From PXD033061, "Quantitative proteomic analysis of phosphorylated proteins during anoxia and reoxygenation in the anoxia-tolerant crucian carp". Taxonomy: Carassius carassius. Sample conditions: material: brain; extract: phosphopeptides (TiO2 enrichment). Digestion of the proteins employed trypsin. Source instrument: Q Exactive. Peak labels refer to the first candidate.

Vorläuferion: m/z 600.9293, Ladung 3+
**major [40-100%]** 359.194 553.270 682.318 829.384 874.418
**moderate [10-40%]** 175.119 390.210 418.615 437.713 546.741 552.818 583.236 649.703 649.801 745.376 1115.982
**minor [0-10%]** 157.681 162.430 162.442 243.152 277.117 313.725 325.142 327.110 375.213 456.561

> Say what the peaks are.
175.119: y1
277.117: int. FE
375.213: b3
390.210: y3
437.713: b8-H3PO4++
553.270: y4
682.318: y5
745.376: b7-H3PO4
829.384: y6
874.418: b8-H3PO4

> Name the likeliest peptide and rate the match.
FARPGS(+79.97)FEFEYSQR
ID confidence: confident

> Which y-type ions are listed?
y1, y3, y4, y5 and y6.

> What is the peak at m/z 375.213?
The m/z 375.213 peak is b3, meaning the first 3 residues (FAR), charge 1+.